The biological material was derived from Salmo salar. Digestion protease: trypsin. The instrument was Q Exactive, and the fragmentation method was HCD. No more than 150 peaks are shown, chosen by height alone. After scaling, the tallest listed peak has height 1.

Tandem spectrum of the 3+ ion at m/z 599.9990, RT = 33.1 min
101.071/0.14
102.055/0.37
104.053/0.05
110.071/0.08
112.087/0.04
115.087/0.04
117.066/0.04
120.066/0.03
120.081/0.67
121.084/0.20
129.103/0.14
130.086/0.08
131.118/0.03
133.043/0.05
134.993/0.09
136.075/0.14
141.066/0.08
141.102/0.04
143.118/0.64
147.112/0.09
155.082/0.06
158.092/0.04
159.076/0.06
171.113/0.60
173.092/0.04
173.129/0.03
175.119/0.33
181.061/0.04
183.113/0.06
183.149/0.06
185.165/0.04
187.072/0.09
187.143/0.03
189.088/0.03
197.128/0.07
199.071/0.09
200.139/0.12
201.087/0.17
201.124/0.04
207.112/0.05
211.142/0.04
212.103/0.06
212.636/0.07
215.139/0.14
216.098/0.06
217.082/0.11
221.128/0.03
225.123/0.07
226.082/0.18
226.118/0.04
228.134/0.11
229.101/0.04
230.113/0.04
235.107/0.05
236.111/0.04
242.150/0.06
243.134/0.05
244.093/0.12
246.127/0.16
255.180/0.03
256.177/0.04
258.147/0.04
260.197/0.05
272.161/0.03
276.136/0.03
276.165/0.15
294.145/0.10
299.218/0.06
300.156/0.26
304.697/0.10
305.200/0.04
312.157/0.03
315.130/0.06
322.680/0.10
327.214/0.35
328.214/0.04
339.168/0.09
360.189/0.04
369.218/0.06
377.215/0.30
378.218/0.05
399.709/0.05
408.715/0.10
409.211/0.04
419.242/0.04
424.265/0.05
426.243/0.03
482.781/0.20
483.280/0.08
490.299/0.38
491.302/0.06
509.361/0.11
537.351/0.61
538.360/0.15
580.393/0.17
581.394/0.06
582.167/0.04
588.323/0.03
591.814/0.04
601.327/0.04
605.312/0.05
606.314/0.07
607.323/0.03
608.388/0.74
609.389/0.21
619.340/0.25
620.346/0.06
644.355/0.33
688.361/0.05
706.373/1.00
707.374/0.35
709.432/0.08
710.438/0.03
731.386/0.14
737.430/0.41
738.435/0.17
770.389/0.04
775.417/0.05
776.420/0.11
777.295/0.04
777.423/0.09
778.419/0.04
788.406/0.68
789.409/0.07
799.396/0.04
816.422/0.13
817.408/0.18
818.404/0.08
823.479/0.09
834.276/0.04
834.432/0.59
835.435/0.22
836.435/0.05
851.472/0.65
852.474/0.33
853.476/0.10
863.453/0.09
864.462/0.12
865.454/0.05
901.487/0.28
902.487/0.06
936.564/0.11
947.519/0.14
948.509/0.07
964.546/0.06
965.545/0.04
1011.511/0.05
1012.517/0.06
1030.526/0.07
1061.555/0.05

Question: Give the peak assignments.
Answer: 175.119 (y1), 276.165 (y2), 377.215 (y3), 490.299 (y4), 619.340 (y5), 706.373 (y6), 834.432 (y7), 947.519 (y8), 1061.555 (y9), 256.177 (b2), 327.214 (b3), 424.265 (b4), 212.636 (b4^2), 537.351 (b5), 608.388 (b6), 304.697 (b6^2), 737.430 (b7), 369.218 (b7^2), 851.472 (b8), 426.243 (b8^2), 482.781 (b9^2), 158.092 (y1-NH3), 360.189 (y3-NH3), 688.361 (y6-H2O), 816.422 (y7-H2O), 817.408 (y7-NH3), 408.715 (y7-H2O^2), 120.081 (b2-NH3^2), 299.218 (a3), 580.393 (a6), 709.432 (a7), 823.479 (a8), 173.092 (internal AE-CO), 187.143 (internal LT-CO), 189.088 (internal SE-CO), 197.128 (internal LT-H2O), 199.071 (internal SE-H2O), 200.139 (internal NL-CO), 201.087 (internal AE), 215.139 (internal LT), 216.098 (internal QS), 217.082 (internal SE), 225.123 (internal EL-H2O), 226.082 (internal EN-H2O), 228.134 (internal NL), 242.150 (internal LQ), 243.134 (internal EL), 244.093 (internal EN), 315.130 (internal AEN), 101.071 (immonium Q), 102.055 (immonium E), 112.087 (immonium R-NH3), 305.200 (b6^2 isotope), 328.214 (b3 isotope), 378.218 (y3 isotope), 483.280 (b9^2 isotope), 491.302 (y4 isotope), 581.394 (a6 isotope), 609.389 (b6 isotope), 620.346 (y5 isotope), 707.374 (y6 isotope), 710.438 (a7 isotope), 738.435 (b7 isotope), 818.404 (y7-NH3 isotope), 835.435 (y7 isotope), 836.435 (y7 2nd isotope), 852.474 (b8 isotope), 853.476 (b8 2nd isotope)

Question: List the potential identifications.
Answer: RVAPLAENLQSELTTR 99%
Probable second peptide in the scan: GLELGSPQMIR, charge 2, m/z 600.82; its peaks: 171.113 (b2), 300.156 (b3), 419.242 (y3), 644.355 (y5), 731.386 (y6), 788.406 (y7), 901.487 (y8)